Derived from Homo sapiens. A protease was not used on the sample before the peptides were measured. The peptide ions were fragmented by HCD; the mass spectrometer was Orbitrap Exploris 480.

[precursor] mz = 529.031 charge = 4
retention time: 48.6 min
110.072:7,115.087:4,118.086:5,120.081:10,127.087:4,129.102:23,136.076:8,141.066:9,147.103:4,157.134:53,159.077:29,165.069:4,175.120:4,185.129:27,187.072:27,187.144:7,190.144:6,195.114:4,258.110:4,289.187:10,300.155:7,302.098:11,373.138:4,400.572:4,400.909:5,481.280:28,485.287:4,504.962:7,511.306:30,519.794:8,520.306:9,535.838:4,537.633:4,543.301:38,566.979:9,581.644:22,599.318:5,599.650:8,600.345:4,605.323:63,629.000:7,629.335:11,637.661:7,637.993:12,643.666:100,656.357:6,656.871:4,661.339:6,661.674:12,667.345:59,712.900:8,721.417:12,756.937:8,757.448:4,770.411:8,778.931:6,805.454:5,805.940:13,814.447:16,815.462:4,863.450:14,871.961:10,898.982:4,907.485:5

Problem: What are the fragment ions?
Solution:
y16+++: 643.666
y15+++: 605.323
y17+++: 667.345
a2: 157.134
y13+++: 543.301
int. AD-CO: 159.077
y11+++: 481.280
int. AD: 187.072
b2: 185.129
y14+++: 581.644
y13++: 814.447
y14-NH3++: 863.450
y13-NH3++: 805.940
y11++: 721.417
int. DAD: 302.098
y14++: 871.961
y12-NH3++: 770.411
y11-NH3++: 712.900
b3: 300.155
y12++: 778.931
y9+++ isotope: 400.909
y15++: 907.485
int. ADAD: 373.138
int. ADA: 258.110
y9+++: 400.572

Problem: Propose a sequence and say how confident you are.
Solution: LADADADLEERLKNLRRD (near certain, 99%)